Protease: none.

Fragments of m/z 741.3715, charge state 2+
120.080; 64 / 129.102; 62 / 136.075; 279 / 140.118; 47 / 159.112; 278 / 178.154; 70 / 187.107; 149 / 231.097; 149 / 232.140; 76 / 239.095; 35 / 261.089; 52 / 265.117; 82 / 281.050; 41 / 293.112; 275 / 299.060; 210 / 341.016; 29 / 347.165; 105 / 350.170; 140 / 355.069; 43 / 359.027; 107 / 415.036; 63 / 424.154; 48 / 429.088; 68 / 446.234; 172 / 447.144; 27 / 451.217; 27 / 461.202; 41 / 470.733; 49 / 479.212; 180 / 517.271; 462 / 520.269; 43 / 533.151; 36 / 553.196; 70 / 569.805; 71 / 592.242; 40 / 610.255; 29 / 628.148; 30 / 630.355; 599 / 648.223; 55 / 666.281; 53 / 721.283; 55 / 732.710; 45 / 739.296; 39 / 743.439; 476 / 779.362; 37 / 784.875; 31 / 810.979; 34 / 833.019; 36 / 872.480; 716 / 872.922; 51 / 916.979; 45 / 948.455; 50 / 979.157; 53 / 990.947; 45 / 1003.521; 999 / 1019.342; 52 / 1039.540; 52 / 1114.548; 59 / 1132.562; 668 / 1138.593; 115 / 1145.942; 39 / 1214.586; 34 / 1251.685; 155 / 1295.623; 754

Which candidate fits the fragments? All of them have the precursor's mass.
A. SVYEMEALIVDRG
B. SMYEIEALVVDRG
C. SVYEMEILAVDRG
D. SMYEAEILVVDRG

SVYEMEILAVDRG, choice C.

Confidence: 99%
Fragment assignments: y2 at 232.140, y3 at 347.165, y4 at 446.234, y5 at 517.271, y6 at 630.355, y7 at 743.439, y8 at 872.480, y9 at 1003.521, y10 at 1132.562, y11 at 1295.623, b2 at 187.107, b3 at 350.170, b4 at 479.212, b5 at 610.255, b6 at 739.296, y10-18 at 1114.548, b4-18 at 461.202, b5-18 at 592.242, b6-18 at 721.283, a2 at 159.112, a4 at 451.217, internal EM at 261.089, internal YE-28 at 265.117, internal YE at 293.112, internal YEM at 424.154, internal YEME at 553.196, imm. Y at 136.075